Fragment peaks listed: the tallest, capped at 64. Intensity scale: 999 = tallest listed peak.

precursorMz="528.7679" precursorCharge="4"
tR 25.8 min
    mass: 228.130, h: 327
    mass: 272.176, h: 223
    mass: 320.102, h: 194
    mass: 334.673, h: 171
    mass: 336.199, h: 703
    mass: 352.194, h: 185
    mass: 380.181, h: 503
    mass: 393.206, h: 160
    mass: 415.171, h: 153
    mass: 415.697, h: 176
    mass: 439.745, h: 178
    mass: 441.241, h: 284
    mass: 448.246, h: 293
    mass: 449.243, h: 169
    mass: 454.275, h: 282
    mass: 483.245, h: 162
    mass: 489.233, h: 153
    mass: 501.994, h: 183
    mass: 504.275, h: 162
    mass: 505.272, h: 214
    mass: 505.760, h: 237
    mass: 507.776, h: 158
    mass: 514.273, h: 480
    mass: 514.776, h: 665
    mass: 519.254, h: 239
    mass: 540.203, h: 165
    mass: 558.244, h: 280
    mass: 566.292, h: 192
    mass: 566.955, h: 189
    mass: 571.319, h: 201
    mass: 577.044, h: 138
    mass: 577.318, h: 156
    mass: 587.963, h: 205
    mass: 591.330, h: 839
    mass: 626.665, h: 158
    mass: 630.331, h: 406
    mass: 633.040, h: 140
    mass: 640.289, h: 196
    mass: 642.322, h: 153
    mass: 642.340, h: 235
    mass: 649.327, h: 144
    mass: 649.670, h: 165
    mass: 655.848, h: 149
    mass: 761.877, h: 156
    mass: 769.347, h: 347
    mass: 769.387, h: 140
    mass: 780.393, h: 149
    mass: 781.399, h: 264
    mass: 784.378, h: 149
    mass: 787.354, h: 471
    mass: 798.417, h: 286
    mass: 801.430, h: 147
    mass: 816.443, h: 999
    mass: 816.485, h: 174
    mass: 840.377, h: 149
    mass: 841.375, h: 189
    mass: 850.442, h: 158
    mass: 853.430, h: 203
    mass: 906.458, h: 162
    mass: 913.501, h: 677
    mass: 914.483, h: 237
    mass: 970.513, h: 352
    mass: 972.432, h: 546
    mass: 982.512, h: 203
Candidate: GC[Carbamidomethyl]VVHSFANLGGPPQHLGHK
Assignment confidence: confident
Alternatives: none in contention
Molecular formula: C93H142N30O25S
Theoretical neutral mass: 2111.0483 Da
Precursor mass error: -2.8 ppm
Matched intensity: 42%
Backbone bonds with an ion: 11 of 19
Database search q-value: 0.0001
Protein match: Acyl-[acyl-carrier-protein]--UDP-N-acetylglucosamine O-acyltransferase (lpxA, B8GWR1)
Position in protein: 54-73
Observed mass: 2111.042 Da
Specificity: one end was not made by the enzyme
Ions assigned: 816.443 y7, 591.330 y5, 336.199 internal-VVH, 913.501 y8, 972.432 b9, 514.273 y10++, 787.354 b7, 630.331 internal-PPQHLG, 970.513 y9, 769.347 b7-H2O, 454.275 y4, 505.760 y10-NH3++, 640.289 b6, 566.292 y16+++, 780.393 y15++, 840.377 b8-H2O

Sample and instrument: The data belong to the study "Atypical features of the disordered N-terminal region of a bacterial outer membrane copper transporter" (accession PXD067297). Organism of origin: Caulobacter vibrioides NA1000. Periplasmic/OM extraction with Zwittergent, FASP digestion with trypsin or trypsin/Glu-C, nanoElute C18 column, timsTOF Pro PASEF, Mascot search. Conditions of this sample: strain: NA1000; medium: PYE. Digestion was done with trypsin. The spectra were recorded on timsTOF Pro.